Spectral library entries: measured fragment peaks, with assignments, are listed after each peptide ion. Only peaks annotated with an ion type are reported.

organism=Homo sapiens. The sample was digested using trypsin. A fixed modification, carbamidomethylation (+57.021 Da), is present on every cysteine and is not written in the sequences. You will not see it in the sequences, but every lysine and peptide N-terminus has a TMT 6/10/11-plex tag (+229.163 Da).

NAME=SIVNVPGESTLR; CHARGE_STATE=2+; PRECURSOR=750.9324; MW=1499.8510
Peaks
175.119[21] (y(1));
230.171[100] (intact tag);
271.176[11] (y(2)-NH3);
284.123[13] (internal-PGE);
289.208[10] (a(1));
317.201[43] (b(1));
402.292[18] (a(2));
430.286[19] (b(2));
476.283[18] (y(4));
529.353[21] (b(3));
643.394[79] (b(4));
742.472[32] (b(5));
759.410[32] (y(7));
1025.589[13] (b(8));
1071.590[17] (y(10))
Assignment confidence: 0.99

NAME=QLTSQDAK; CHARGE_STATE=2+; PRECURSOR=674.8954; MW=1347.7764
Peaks
230.170[100] (intact tag);
330.234[28] (a(1));
358.229[65] (b(1));
376.275[21] (y(1));
443.318[8] (a(2));
447.313[66] (y(2));
471.312[27] (b(2));
544.368[2] (a(3));
562.342[12] (y(3));
572.363[16] (b(3));
641.374[2] (b(4)-H2O);
659.396[4] (b(4));
666.375[2] (precursor-NH3++);
690.399[8] (y(4));
777.428[15] (y(5));
787.445[7] (b(5));
878.481[18] (y(6));
885.443[3] (b(6)-NH3);
902.480[35] (b(6));
973.516[9] (b(7));
991.555[23] (y(7))
Assignment confidence: 0.99